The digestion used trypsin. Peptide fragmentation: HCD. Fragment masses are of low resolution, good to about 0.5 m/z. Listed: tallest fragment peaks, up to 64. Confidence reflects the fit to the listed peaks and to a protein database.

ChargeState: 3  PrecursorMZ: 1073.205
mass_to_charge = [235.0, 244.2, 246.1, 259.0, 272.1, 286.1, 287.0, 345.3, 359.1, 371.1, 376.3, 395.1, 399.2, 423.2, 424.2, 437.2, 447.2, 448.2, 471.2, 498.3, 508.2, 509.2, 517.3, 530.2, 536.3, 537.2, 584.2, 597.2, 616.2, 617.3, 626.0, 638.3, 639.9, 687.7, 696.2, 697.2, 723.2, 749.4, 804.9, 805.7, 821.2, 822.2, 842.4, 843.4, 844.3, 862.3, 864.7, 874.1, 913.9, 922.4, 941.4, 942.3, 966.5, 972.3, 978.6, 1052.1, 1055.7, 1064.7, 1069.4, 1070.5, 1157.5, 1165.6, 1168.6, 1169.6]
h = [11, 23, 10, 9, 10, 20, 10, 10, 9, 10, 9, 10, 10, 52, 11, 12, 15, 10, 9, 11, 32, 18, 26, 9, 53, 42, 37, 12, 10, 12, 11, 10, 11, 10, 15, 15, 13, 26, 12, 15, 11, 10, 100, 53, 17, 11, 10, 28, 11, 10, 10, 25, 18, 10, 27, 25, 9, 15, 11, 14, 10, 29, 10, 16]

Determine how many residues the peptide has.
The peptide has 30 residues.

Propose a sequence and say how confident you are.
DAVHIGEVTADGILAIQNQDGQQM(ox)IHAQTK
Estimated confidence: 0.99

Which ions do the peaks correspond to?
ion	m/z
b(3)	286.1
y(3)-NH3	359.1
y(3)	376.3
b(4)	423.2
b(4) 13C	424.2
y(4)	447.2
a(5)	508.2
b(5)	536.3
y(5)	584.2
b(13)(2+)	639.9
y(16)(2+)	913.9
b(9)	922.4
y(19)(2+)	1055.7
y(10)	1157.5
b(12)	1165.6

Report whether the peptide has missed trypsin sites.
No site was missed.

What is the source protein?
Phosphoribosylformylglycinamidine synthase subunit PurL (purL, P12042), residues 695 to 724.

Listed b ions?
b3, b4, b5, b9, b12 and b13.

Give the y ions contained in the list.
y3, y4, y5, y10, y16 and y19.